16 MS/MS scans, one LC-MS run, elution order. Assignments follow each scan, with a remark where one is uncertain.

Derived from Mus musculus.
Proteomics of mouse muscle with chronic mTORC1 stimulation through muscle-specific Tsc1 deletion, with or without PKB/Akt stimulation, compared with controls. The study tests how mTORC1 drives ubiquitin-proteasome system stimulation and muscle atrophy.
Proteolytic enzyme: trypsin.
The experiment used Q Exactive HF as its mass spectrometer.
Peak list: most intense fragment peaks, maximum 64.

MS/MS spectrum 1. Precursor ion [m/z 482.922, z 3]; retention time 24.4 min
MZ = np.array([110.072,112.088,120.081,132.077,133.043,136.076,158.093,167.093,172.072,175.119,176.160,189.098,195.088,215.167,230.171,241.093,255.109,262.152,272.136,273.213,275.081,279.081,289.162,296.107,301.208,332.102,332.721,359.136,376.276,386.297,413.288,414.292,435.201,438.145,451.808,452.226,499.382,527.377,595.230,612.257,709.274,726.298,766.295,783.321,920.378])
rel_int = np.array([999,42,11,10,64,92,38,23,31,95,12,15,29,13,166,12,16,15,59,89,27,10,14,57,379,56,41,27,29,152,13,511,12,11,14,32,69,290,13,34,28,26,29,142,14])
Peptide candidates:
1. (tmt)-ALLHGNC(cam)YNR	very strong
Molecular formula: C59[13C]4H100N19[15N]O17S
Ions assigned:
Imm-H: 110.072
Imm-R-NH3: 112.088
Imm-C(cam): 133.043
Imm-Y: 136.076
y1-NH3: 158.093
int(HG-CO): 167.093
int(GN): 172.072
y1: 175.119
int(HG): 195.088
whole tag: 230.171
y2-NH3: 272.136
a1: 273.213
int(NC(cam)): 275.081
y2: 289.162
b1: 301.208
int(GNC(cam)): 332.102
b4++: 332.721
a2: 386.297
b2: 414.292
y3-NH3: 435.201
int(NC(cam)Y): 438.145
y3: 452.226
a3: 499.382
b3: 527.377
y4-NH3: 595.230
y4: 612.257
y5-NH3: 709.274
y5: 726.298
y6-NH3: 766.295
y6: 783.321
y7: 920.378

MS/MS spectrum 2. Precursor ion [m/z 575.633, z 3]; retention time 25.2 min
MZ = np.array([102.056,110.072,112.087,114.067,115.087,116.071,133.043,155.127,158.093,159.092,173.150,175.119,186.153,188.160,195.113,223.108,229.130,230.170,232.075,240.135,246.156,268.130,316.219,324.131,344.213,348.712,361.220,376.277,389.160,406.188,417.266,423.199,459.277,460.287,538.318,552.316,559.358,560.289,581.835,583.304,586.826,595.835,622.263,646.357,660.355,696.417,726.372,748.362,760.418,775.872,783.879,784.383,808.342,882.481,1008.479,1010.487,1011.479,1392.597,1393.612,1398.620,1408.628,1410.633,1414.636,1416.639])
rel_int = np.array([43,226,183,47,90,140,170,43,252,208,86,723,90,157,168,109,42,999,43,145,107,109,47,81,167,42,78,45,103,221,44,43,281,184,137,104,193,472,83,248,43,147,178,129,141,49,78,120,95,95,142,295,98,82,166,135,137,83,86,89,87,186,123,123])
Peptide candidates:
1. (tmt)-NTDK(tmt)WSEC(cam)AR	very strong
Molecular formula: C67[13C]8H119N19[15N]2O23S
Ions assigned:
Imm-E: 102.056
Imm-R-NH3: 112.087
Imm-C(cam): 133.043
y1-NH3: 158.093
Imm-W: 159.092
y1: 175.119
y2-NH3: 229.130
whole tag: 230.170
y2: 246.156
a1: 316.219
b1: 344.213
y3-NH3: 389.160
y3: 406.188
a2: 417.266
b4++: 459.277
b5++: 552.316
b3: 560.289
y7++: 583.304
b6-H2O++: 586.826
b6++: 595.835
y5: 622.263
b7++: 660.355
int(TDK(tmt)W): 760.418
y6: 808.342

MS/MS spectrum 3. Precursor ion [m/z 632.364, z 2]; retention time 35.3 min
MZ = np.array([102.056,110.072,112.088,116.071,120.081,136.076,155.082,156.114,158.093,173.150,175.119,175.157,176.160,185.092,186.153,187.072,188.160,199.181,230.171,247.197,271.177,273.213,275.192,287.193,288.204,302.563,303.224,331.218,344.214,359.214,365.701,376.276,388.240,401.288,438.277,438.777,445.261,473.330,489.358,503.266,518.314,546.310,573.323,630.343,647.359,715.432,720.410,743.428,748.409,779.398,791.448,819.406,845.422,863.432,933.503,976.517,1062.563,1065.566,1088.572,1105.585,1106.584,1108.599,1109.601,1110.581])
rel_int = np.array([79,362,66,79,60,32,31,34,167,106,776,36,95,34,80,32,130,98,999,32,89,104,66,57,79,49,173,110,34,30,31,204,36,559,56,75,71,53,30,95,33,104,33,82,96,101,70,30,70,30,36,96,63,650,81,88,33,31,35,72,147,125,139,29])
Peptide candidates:
1. (tmt)-TGGTTTDLLR	very strong
Molecular formula: C50[13C]4H95N14[15N]O19
Ions assigned:
Imm-R-NH3: 112.088
y1-NH3: 158.093
y1: 175.119
whole tag: 230.171
y2-NH3: 271.177
y2: 288.204
a1: 303.224
b1: 331.218
b2: 388.240
y3: 401.288
b3: 445.261
a4: 518.314
b4: 546.310
b5: 647.359
a6: 720.410
b6: 748.409
b7-H2O: 845.422
b7: 863.432
y9: 933.503
b8: 976.517

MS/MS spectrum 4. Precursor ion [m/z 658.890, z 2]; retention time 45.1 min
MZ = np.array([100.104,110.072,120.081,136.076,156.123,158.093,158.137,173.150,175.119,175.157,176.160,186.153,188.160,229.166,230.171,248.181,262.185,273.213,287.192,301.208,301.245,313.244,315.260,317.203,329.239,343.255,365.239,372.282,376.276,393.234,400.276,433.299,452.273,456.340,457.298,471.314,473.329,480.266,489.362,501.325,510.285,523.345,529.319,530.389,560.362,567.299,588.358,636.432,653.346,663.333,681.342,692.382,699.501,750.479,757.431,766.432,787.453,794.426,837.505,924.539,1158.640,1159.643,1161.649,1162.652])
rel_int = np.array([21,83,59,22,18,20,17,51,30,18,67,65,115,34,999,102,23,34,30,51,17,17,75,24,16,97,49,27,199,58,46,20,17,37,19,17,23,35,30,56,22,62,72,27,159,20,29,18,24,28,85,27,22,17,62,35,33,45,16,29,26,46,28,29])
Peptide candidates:
1. (tmt)-YSSNLFK(tmt)	very strong
Molecular formula: C56[13C]8H99N11[15N]2O16
Ions assigned:
Imm-F: 120.081
Imm-Y: 136.076
whole tag: 230.171
a1: 365.239
y1: 376.276
b1: 393.234
a2: 452.273
b2: 480.266
y2: 523.345
b3: 567.299
y3: 636.432
a4: 653.346
b4-H2O: 663.333
b4: 681.342
y4: 750.479
a5: 766.432
b5: 794.426
y5: 837.505
y6: 924.539

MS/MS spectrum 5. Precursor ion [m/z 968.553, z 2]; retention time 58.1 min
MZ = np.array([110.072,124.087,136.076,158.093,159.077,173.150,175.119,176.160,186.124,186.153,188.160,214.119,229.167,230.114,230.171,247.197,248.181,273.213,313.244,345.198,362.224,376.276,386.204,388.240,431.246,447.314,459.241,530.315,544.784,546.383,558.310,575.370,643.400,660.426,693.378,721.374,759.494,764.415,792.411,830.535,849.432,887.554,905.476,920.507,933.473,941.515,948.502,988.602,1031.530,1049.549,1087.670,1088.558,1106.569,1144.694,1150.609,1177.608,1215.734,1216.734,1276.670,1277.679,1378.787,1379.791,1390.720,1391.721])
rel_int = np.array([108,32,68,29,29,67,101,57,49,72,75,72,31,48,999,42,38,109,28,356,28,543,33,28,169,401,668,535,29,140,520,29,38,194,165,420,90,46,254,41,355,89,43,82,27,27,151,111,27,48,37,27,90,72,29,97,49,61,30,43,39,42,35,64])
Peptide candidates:
1. (tmt)-DNVYAGVTGAVNVAK(tmt)	very strong
Molecular formula: C80[13C]8H144N20[15N]2O26
Ions assigned:
Imm-Y: 136.076
int(TG): 159.077
int(NV-CO): 186.124
int(NV): 214.119
int(TGA): 230.114
whole tag: 230.171
b1: 345.198
y1: 376.276
a2: 431.246
y2: 447.314
b2: 459.241
a3: 530.315
y3: 546.383
b3: 558.310
y4-NH3: 643.400
y4: 660.426
a4: 693.378
b4: 721.374
y5: 759.494
a5: 764.415
b5: 792.411
y6: 830.535
b6: 849.432
y7: 887.554
a7: 920.507
b7: 948.502
y8: 988.602
b8-H2O: 1031.530
b8: 1049.549
y9: 1087.670
b9-H2O: 1088.558
b9: 1106.569
y10: 1144.694
b10: 1177.608
y11: 1215.734
y11 13C: 1216.734
b11: 1276.670
b11 13C: 1277.679
y12: 1378.787
y12 13C: 1379.791
b12: 1390.720

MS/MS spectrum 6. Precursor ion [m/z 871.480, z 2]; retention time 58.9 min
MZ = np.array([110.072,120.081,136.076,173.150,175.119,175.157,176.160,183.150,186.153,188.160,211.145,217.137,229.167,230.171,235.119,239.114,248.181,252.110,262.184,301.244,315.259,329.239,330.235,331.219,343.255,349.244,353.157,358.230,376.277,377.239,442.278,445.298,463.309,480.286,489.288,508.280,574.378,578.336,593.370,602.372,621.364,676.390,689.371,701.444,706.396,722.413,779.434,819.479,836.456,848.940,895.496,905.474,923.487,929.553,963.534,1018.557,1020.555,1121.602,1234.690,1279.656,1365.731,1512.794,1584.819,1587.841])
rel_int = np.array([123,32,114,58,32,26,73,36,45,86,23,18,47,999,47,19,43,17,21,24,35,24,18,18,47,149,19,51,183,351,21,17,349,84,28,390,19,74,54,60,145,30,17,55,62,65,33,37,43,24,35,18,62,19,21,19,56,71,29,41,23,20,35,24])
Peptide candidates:
1. (tmt)-FMITGGSLQDSK(tmt)	strong
Molecular formula: C71[13C]8H130N16[15N]2O23S
Ions assigned:
Imm-F: 120.081
whole tag: 230.171
a1: 349.244
y1: 376.277
b1: 377.239
y2-H2O: 445.298
y2: 463.309
a2: 480.286
b2: 508.280
y3: 578.336
a3: 593.370
b3: 621.364
y4-NH3: 689.371
y4: 706.396
b4: 722.413
b5: 779.434
y5: 819.479
b6: 836.456
a7: 895.496
b7-H2O: 905.474
b7: 923.487
y7: 963.534
b8-H2O: 1018.557
y8: 1020.555
y9: 1121.602
y10: 1234.690
b10: 1279.656
y11: 1365.731

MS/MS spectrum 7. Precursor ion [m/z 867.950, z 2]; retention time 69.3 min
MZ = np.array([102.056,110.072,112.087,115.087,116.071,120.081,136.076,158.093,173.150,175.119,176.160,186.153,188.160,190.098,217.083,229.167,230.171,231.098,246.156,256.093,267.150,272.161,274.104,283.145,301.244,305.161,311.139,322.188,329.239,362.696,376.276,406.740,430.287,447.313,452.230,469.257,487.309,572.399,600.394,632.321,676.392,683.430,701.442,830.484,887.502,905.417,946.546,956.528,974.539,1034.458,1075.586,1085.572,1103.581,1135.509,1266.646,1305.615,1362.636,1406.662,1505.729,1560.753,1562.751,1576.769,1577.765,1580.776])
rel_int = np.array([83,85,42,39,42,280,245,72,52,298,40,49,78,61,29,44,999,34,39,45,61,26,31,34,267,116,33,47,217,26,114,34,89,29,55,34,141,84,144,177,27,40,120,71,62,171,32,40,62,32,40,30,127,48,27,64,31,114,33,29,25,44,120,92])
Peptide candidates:
1. (tmt)-VTGLC(cam)TC(cam)RPGATGR	moderate
2. (tmt)-VTGLTC(cam)C(cam)RPGATGR	very weak
Ions assigned for the first candidate:
Imm-R-NH3: 112.087
y1-NH3: 158.093
y1: 175.119
whole tag: 230.171
int(TGL): 272.161
a1: 301.244
b1: 329.239
b2: 430.287
b3: 487.309
a4: 572.399
b4: 600.394
y10: 1135.509
y12: 1305.615
y13: 1406.662

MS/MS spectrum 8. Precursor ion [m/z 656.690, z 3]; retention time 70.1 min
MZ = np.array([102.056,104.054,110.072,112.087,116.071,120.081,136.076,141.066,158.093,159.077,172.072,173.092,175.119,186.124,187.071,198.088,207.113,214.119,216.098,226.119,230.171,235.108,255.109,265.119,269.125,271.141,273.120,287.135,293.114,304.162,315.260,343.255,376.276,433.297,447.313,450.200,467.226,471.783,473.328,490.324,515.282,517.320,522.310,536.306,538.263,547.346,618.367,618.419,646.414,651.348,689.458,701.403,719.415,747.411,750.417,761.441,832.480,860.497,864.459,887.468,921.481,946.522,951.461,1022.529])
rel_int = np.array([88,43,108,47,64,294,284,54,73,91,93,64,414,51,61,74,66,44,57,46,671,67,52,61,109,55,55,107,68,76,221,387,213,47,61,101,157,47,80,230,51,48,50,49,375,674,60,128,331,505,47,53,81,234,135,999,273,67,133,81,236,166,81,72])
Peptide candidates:
1. (tmt)-IFGVDANTGNVLAYER	very strong
Molecular formula: C85[13C]4H139N22[15N]O27
Ions assigned:
Imm-E: 102.056
Imm-R-NH3: 112.087
Imm-F: 120.081
Imm-Y: 136.076
int(TG-H2O): 141.066
y1-NH3: 158.093
int(TG): 159.077
int(GN): 172.072
y1: 175.119
int(NV-CO): 186.124
int(DA): 187.071
int(NT-H2O): 198.088
int(AY-CO): 207.113
int(NV): 214.119
int(NT): 216.098
whole tag: 230.171
int(AY): 235.108
int(NTG-H2O): 255.109
int(YE-CO): 265.119
int(GNV): 271.141
int(NTG): 273.120
y2-NH3: 287.135
int(YE): 293.114
y2: 304.162
a1: 315.260
b1: 343.255
y3-NH3: 450.200
y3: 467.226
b2: 490.324
y4: 538.263
b3: 547.346
a4: 618.419
b4: 646.414
y5: 651.348
y6: 750.417
b5: 761.441
b6: 832.480
y7: 864.459
y8: 921.481
b7: 946.522
y9: 1022.529

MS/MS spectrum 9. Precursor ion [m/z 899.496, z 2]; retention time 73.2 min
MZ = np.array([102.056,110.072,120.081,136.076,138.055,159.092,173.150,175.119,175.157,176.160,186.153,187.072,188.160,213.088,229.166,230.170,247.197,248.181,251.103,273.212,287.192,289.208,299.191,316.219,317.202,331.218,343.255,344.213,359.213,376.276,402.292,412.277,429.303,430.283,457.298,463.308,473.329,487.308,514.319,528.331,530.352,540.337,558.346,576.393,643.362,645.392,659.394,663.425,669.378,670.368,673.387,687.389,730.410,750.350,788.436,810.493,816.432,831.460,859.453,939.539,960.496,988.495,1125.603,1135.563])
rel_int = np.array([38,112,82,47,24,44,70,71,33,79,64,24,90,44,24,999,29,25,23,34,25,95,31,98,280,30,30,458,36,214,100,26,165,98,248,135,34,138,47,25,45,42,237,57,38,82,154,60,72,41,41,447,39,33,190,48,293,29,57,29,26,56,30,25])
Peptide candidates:
1. (tmt)-SIGWGEEFSLSK(tmt)	very strong
Molecular formula: C77[13C]8H130N16[15N]2O24
Ions assigned:
Imm-E: 102.056
Imm-F: 120.081
Imm-W: 159.092
whole tag: 230.170
a1: 289.208
b1: 317.202
y1: 376.276
a2: 402.292
b2-H2O: 412.277
b2: 430.283
y2: 463.308
b3: 487.308
y3: 576.393
a4: 645.392
y4: 663.425
b4: 673.387
b5: 730.410
y5: 810.493
a6: 831.460
b6: 859.453
y6: 939.539
a7: 960.496
b7: 988.495
y8: 1125.603
b8: 1135.563

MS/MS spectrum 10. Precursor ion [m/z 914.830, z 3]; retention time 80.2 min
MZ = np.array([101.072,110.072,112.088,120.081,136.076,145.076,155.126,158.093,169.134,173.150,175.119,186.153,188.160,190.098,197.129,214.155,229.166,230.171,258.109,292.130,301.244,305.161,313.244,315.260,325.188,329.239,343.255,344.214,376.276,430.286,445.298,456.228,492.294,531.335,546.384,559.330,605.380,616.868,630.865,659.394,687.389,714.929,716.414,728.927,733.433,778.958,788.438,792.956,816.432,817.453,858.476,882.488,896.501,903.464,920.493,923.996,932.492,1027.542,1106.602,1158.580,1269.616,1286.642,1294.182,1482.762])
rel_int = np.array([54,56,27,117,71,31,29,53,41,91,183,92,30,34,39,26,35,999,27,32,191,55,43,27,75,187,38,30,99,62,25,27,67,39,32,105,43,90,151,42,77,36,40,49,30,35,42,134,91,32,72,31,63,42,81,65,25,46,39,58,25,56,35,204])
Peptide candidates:
1. (tmt)-VTEQESK(tmt)PVQMMYQIGLFR	very strong
Molecular formula: C117[13C]8H202N28[15N]2O34S2
Ions assigned:
Imm-Q: 101.072
Imm-R-NH3: 112.088
Imm-F: 120.081
Imm-Y: 136.076
y1-NH3: 158.093
int(PV-CO): 169.134
y1: 175.119
int(PV): 197.129
whole tag: 230.171
int(EQ): 258.109
int(YQ): 292.130
a1: 301.244
y2-NH3: 305.161
int(PVQ): 325.188
b1: 329.239
b2: 430.286
int(SK(tmt)): 445.298
int(PVQM): 456.228
y4: 492.294
a3: 531.335
b3: 559.330
y5: 605.380
b7++: 630.865
a4: 659.394
b4: 687.389
y6-NH3: 716.414
b9++: 728.927
y6: 733.433
a5: 788.438
b10++: 792.956
b5: 816.432
b11++: 858.476
y7: 896.501
b6: 903.464
b12++: 923.996
y8: 1027.542
y9: 1158.580
y10-NH3: 1269.616
y10: 1286.642
y12: 1482.762

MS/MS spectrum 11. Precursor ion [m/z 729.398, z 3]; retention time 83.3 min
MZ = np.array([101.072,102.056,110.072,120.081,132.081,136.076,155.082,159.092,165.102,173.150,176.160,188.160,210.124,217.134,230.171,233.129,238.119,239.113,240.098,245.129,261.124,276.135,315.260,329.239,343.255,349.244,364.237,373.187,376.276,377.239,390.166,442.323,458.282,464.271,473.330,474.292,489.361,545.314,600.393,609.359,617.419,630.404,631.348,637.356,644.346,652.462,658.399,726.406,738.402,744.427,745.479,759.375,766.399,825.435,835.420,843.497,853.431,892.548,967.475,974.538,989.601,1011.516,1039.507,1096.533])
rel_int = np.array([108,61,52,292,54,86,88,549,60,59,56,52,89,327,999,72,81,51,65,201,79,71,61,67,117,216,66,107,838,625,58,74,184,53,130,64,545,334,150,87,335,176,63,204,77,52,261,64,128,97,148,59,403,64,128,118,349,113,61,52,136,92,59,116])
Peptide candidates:
1. (tmt)-FPYESWGTPFQQLK(tmt)	very strong
Molecular formula: C100[13C]8H154N20[15N]2O26
Ions assigned:
Imm-Q: 101.072
Imm-E: 102.056
Imm-F: 120.081
Imm-Y: 136.076
Imm-W: 159.092
int(PF-CO): 217.134
whole tag: 230.171
int(PY-CO): 233.129
int(PF): 245.129
int(PY): 261.124
int(FQ): 276.135
a1: 349.244
int(PFQ): 373.187
y1: 376.276
b1: 377.239
int(PYE): 390.166
b2: 474.292
y2: 489.361
y3-NH3: 600.393
a3: 609.359
y3: 617.419
b3: 637.356
a4: 738.402
y4: 745.479
b4: 766.399
a5: 825.435
b5-H2O: 835.420
b5: 853.431
y5: 892.548
y6: 989.601
a6: 1011.516
b6: 1039.507
b7: 1096.533

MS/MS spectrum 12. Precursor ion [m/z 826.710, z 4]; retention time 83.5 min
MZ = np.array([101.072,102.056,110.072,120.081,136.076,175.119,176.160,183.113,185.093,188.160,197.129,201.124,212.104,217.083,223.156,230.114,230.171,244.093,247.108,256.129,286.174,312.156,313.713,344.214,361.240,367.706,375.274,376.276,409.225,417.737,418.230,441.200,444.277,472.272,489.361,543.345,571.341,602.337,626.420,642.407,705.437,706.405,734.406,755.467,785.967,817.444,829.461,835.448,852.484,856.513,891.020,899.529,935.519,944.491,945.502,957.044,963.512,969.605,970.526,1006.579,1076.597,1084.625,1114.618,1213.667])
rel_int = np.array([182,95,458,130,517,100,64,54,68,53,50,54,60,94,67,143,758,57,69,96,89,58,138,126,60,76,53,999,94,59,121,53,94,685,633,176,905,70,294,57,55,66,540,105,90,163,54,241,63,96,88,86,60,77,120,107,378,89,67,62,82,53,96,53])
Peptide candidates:
1. (tmt)-NQVYTQLSEVDQVK(tmt)EDLTEHIK(tmt)	very strong
Molecular formula: C137[13C]12H242N33[15N]3O47
Ions assigned:
Imm-Q: 101.072
Imm-E: 102.056
Imm-H: 110.072
Imm-Y: 136.076
int(LS-H2O): 183.113
int(LS): 201.124
int(TQ-H2O): 212.104
int(SE): 217.083
int(TQ): 230.114
whole tag: 230.171
int(DQ): 244.093
y5+++: 286.174
y3++: 313.713
b1: 344.214
y1: 376.276
a2: 444.277
b2: 472.272
y2: 489.361
a3: 543.345
b3: 571.341
int(K(tmt)ED): 602.337
y3: 626.420
b4: 734.406
y4: 755.467
y9++: 785.967
b5-H2O: 817.444
b5: 835.448
y5: 856.513
y11-NH3++: 891.020
y11++: 899.529
a6: 935.519
b6-H2O: 945.502
y12++: 957.044
b6: 963.512
y13++: 1006.579
b7: 1076.597
y7: 1084.625
y15++: 1114.618
y8: 1213.667

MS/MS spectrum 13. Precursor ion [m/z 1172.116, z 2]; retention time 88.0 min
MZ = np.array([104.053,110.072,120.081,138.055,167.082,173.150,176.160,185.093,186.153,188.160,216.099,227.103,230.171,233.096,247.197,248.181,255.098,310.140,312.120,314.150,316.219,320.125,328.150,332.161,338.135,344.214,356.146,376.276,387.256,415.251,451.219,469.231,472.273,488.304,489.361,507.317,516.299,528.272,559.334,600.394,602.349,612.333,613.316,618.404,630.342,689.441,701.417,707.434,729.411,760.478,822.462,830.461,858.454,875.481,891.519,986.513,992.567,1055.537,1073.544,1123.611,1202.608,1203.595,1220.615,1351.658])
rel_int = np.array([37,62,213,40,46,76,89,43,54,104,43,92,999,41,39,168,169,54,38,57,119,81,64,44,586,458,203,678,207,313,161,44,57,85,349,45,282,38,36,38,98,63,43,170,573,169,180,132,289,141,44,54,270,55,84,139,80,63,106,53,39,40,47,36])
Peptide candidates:
1. (tmt)-NATNVEQSFMTMAAEIK(tmt)	very strong
Molecular formula: C95[13C]8H169N23[15N]2O32S2
Ions assigned:
Imm-M: 104.053
Imm-F: 120.081
int(TN): 216.099
whole tag: 230.171
int(MT): 233.096
a1: 316.219
b1: 344.214
y1: 376.276
a2: 387.256
b2: 415.251
a3: 488.304
y2: 489.361
b3: 516.299
y3-H2O: 600.394
a4: 602.349
b4-H2O: 612.333
b4-NH3: 613.316
y3: 618.404
b4: 630.342
y4: 689.441
a5: 701.417
b5: 729.411
y5: 760.478
a6: 830.461
b6: 858.454
y6: 891.519
b7: 986.513
y7: 992.567
b8-H2O: 1055.537
b8: 1073.544
y8: 1123.611
b9-H2O: 1202.608
b9-NH3: 1203.595
b9: 1220.615
b10: 1351.658

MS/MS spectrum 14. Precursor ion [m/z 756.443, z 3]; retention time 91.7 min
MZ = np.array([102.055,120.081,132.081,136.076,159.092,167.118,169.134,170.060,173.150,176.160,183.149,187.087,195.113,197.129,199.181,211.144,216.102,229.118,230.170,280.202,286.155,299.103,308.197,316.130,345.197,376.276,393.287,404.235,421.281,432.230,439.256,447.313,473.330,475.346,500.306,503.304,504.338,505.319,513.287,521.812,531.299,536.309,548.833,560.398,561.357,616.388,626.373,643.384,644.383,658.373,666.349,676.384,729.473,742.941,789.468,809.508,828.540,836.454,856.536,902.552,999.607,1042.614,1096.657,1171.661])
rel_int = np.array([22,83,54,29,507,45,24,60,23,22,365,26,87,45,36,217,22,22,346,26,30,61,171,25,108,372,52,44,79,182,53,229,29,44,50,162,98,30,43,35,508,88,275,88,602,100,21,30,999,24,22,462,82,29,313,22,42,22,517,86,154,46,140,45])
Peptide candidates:
1. (tmt)-DSVLLVWEPPIIDGGAK(tmt)	very strong
Molecular formula: C100[13C]8H173N21[15N]2O29
Ions assigned:
Imm-E: 102.055
Imm-W: 159.092
int(PP-CO): 167.118
int(PI-CO): 183.149
int(PP): 195.113
int(PI): 211.144
int(ID): 229.118
whole tag: 230.170
int(VW): 286.155
int(PPI): 308.197
int(WE): 316.130
b1: 345.197
y1: 376.276
a2: 404.235
int(PPII): 421.281
b2: 432.230
int(PIID): 439.256
y2: 447.313
y8++: 500.306
a3: 503.304
y3: 504.338
b3-H2O: 513.287
b3: 531.299
int(PPIID): 536.309
y9++: 548.833
y4: 561.357
a4: 616.388
b4-H2O: 626.373
b4: 644.383
y5-H2O: 658.373
y5: 676.384
y6: 789.468
a6: 828.540
b6: 856.536
y7: 902.552
y8: 999.607
b7: 1042.614
y9: 1096.657
b8: 1171.661

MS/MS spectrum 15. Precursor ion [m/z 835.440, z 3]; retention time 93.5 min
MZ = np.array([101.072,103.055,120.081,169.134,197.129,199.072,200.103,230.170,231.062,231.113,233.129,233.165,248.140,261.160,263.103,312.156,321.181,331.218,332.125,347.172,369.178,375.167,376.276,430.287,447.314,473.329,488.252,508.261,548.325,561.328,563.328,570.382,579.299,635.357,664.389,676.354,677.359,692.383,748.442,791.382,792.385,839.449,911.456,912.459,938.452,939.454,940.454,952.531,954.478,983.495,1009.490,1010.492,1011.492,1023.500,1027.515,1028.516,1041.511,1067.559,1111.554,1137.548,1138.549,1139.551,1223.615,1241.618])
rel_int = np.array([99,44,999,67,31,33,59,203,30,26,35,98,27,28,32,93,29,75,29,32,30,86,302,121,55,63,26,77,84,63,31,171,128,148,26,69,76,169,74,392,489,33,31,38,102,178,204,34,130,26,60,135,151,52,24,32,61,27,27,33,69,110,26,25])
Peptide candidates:
1. (tmt)-YDAIFDSLSPVDGFLSGDK(tmt)	very strong
Molecular formula: C109[13C]8H176N22[15N]2O36
Ions assigned:
Imm-F: 120.081
whole tag: 230.170
int(PVD): 312.156
int(PVDG): 369.178
y1: 376.276
b2: 508.261
y3: 548.325
b3: 579.299
y4: 635.357
a4: 664.389
b4: 692.383
y5: 748.442
b5: 839.449
y7: 952.531
b6: 954.478
b7-H2O: 1023.500
b7: 1041.511
y8: 1067.559
b9-H2O: 1223.615
b9: 1241.618

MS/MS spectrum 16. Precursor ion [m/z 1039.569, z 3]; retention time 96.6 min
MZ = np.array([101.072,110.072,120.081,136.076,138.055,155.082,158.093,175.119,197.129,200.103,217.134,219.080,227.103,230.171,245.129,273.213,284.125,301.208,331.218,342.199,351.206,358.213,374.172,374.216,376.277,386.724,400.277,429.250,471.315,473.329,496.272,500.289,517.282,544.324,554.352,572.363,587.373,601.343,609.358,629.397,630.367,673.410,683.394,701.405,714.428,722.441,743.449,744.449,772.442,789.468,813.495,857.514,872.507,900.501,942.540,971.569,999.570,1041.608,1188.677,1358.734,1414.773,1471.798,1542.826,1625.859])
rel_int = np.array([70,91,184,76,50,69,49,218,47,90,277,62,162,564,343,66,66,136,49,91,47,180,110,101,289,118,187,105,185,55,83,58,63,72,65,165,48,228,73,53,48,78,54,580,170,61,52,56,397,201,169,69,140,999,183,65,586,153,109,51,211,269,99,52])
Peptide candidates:
1. (tmt)-AVATEAQVPFLAM(ox)AGPEFVEVIGGLGAAR	very strong
Molecular formula: C138[13C]4H227N34[15N]O41S
Ions assigned:
Imm-Q: 101.072
Imm-F: 120.081
int(GP): 155.082
y1-NH3: 158.093
y1: 175.119
int(VP): 197.129
int(AQ): 200.103
int(PF-CO): 217.134
int(AM(ox)): 219.080
int(PE): 227.103
whole tag: 230.171
int(PF): 245.129
a1: 273.213
int(GPE): 284.125
b1: 301.208
int(PFL): 358.213
int(PEF): 374.172
y4: 374.216
b2: 400.277
int(PFLA): 429.250
b3: 471.315
y6: 544.324
b4-H2O: 554.352
b4: 572.363
y7: 601.343
a5: 673.410
b5-H2O: 683.394
b5: 701.405
y8: 714.428
a6: 744.449
b6: 772.442
y9: 813.495
a7: 872.507
b7: 900.501
y10: 942.540
a8: 971.569
b8: 999.570
y11: 1041.608
y12: 1188.677
y14: 1414.773
y15: 1471.798
y16: 1542.826